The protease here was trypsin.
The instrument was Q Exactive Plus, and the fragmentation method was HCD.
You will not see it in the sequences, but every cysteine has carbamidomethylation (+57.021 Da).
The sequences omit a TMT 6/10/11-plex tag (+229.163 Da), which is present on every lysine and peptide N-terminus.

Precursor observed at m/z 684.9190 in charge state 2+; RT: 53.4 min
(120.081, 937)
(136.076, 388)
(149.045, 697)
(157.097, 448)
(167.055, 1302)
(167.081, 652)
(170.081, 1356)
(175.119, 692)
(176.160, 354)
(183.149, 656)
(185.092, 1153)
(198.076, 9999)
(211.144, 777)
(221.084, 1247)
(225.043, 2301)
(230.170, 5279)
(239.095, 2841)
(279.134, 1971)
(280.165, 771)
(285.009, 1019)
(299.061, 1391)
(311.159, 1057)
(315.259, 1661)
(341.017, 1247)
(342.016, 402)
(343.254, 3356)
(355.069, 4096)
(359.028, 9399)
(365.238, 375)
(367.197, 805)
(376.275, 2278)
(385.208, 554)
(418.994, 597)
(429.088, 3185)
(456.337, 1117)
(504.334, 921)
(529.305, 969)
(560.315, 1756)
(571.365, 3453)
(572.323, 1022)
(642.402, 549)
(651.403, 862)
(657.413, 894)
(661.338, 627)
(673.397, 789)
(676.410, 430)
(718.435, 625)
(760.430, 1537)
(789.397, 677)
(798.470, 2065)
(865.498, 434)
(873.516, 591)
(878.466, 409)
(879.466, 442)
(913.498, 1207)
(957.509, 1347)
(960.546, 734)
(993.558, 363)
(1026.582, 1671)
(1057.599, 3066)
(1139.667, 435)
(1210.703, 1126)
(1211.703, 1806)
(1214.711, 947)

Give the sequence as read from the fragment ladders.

Precursor m/z = 684.9190, charge = 2+, neutral mass = 1367.823 Da.

y series | from C-terminus | start H2O + H+ (19.018):
y1 376.275: +357.257 = K(+229.16)
y2 504.334: +128.059 = Q
y3 651.403: +147.069 = F
y4 798.470: +147.067 = F
y5 913.498: +115.028 = D
y6 1026.582: +113.084 = L/I
The whole peptide (MH+) lies 342.25 above the last y ion, matching L/I with the terminal +229.16

b ions read from the N-terminal end; the starting point is a proton (1.007):
b1 343.254: +342.247 = L/I with the terminal +229.16
b2 456.337: +113.083 = L/I
b3 571.365: +115.028 = D
b4 718.435: +147.070 = F
b5 865.498: +147.063 = F
b6 993.558: +128.060 = Q
Subtract the last b ion from the whole peptide (MH+, less water): 357.26 = K(+229.16)

It matches IIDFFQK, which is 1367.822 Da by calculation. The masses do not tell L from I, so that choice is not read from the ladders.

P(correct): 99%
Identified fragments:
  120.081 imm. F
  230.170 cleaved tag
  315.259 a1
  343.254 b1
  376.275 y1
  456.337 b2
  504.334 y2
  571.365 b3
  651.403 y3
  676.410 precursor-NH3^2+
  718.435 b4
  798.470 y4
  865.498 b5
  913.498 y5
  993.558 b6
  1026.582 y6